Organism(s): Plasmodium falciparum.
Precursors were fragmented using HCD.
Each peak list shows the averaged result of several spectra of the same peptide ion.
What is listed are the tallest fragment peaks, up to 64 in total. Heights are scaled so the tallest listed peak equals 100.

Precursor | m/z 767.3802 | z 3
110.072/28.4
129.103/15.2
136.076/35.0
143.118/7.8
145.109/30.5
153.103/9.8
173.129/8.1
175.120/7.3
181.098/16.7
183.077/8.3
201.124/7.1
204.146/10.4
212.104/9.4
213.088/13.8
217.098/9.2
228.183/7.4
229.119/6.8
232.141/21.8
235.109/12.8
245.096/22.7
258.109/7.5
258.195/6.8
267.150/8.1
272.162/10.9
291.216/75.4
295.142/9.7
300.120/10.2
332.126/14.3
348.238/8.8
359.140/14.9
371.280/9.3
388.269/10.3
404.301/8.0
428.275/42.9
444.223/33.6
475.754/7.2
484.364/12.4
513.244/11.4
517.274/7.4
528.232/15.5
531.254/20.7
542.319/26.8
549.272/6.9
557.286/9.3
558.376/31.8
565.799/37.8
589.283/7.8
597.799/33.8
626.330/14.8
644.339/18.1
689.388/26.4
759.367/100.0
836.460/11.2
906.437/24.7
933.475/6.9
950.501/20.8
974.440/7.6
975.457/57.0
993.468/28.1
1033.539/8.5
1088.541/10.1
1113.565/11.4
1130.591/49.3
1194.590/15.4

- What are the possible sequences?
  (itraq4)-SPDSLDFSIPM(ox)NFFNHK(itraq4)
Conf.: 99%

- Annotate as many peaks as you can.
  291.216: y1, 428.275: y2, 542.319: y3, 689.388: y4, 836.460: y5, 950.501: y6, 475.754: y6++, 549.272: y7++, 1194.590: y8, 597.799: y8++, 232.141: b1, 444.223: b3, 531.254: b4, 644.339: b5, 759.367: b6, 906.437: b7, 993.468: b8, 933.475: y6-NH3, 1033.539: y7-CH4SO, 517.274: y7-CH4SO++, 1130.591: y8-CH4SO, 565.799: y8-CH4SO++, 589.283: y8-NH3++, 513.244: b4-H2O, 626.330: b5-H2O, 975.457: b8-H2O, 1088.541: b9-H2O, 204.146: a1, 173.129: int. SL-CO, 201.124: int. SL, 213.088: int. PD, 217.098: int. PM(ox)-CO, 229.119: int. LD, 235.109: int. FS, 245.096: int. PM(ox), 267.150: int. FF-CO, 295.142: int. FF, 300.120: int. PDS, 359.140: int. PM(ox)N, 528.232: int. PDSLD, 110.072: imm. H, 145.109: whole tag

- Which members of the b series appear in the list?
  b1, b3, b4, b5, b6, b7 and b8.

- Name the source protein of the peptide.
  High molecular weight rhoptry protein 2 (RhopH2, C0H571), residues 615 to 631.

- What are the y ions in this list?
  y1, y2, y3, y4, y5, y6, y7 and y8.